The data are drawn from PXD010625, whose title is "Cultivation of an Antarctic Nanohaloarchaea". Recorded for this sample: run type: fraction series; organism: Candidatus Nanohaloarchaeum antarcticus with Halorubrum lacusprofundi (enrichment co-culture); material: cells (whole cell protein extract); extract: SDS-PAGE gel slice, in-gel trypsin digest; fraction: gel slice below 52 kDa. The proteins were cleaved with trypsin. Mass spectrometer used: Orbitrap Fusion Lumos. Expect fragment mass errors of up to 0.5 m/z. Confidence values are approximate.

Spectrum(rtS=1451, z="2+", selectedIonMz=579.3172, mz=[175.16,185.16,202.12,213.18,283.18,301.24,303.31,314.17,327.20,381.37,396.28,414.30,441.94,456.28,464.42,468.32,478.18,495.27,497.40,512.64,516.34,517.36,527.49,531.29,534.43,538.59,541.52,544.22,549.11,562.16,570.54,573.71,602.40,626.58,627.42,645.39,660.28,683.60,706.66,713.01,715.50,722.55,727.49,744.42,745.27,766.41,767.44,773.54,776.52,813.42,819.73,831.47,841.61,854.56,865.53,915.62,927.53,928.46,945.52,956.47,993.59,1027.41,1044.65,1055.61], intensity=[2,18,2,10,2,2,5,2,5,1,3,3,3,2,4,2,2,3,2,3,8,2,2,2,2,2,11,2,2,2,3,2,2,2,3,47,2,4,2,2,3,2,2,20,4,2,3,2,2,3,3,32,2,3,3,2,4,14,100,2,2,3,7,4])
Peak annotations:
y1: 175.16
y2: 303.31
y4: 516.34
y5: 645.39
y6: 744.42
y7: 831.47
y8: 945.52
y9: 1044.65
b2: 213.18
b3: 327.20
b4: 414.30
y5-H2O: 627.42
y6-NH3: 727.49
y7-H2O: 813.42
y8-H2O: 927.53
y8-NH3: 928.46
b4-H2O: 396.28
b5-H2O: 495.27
a2: 185.16
p-H2O 2+: 570.54
y4 iso1: 517.36
y6 iso1: 745.27
ID: LVNSVENVQR (almost certain)
PTMs: none; Chemical formula: C48H84N16O17; Theoretical neutral mass: 1156.6200 Da; Precursor error: -0.2 ppm; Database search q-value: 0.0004; Residues the ladder does not order: N7-V8